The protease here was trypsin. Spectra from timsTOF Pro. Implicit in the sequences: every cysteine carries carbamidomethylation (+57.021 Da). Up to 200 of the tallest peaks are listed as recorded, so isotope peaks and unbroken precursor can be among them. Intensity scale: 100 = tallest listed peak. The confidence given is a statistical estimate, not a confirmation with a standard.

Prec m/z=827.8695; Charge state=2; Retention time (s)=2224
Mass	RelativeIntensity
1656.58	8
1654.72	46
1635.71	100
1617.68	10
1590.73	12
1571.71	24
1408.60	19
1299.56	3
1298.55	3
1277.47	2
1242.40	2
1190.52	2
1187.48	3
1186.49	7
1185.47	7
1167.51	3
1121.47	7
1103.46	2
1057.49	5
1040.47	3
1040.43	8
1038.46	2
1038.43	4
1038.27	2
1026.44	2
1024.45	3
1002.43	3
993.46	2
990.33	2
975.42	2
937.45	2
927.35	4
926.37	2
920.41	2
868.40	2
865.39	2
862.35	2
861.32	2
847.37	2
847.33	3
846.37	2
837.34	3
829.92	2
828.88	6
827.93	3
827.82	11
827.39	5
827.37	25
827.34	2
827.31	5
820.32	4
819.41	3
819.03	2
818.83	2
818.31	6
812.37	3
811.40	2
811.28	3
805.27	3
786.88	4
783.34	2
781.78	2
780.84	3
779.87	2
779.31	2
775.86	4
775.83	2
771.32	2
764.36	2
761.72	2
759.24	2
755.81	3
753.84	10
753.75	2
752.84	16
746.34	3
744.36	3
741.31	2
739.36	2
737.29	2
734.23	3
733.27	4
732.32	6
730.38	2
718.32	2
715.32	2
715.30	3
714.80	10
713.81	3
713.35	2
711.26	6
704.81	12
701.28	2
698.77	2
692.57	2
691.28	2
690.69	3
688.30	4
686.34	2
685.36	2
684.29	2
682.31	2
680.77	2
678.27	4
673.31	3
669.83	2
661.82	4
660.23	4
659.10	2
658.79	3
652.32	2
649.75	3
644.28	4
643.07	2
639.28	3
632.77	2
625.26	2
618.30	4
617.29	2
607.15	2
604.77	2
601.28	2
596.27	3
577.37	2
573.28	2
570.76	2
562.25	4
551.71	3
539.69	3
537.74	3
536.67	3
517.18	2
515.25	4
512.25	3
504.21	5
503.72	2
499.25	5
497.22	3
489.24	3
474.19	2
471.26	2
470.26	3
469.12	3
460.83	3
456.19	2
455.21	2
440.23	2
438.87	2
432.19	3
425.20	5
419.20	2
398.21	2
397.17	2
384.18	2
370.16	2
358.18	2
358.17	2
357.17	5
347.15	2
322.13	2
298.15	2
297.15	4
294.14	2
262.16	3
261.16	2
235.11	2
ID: IDQIM[Oxidation]LDM[Oxidation]DGTENK (high)
Mods: oxidation on M5 and oxidation on M8 | Explained intensity: 17% | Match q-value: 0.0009 | Precursor neutral mass: 1653.724 Da | Stretches of unproven order: D7-E12, N13-K14
What each peak is:
y2 +NK	261.16
y9	1038.43
y10 +M[Oxidation]	1185.47
y11 +I	1298.55
y12++ +Q	713.81
y13++ +D	771.32
b3 +IDQ	357.17
b4 +I	470.26
b5 +M[Oxidation]	617.29
b6 +L	730.38
y10-CH4SO	1121.47
y12-H2O	1408.60
y12-H2O++	704.81
b6-NH3	713.35
b8-NH3	975.42
parent	1654.72
b3 13C	358.18
y11 13C	1299.56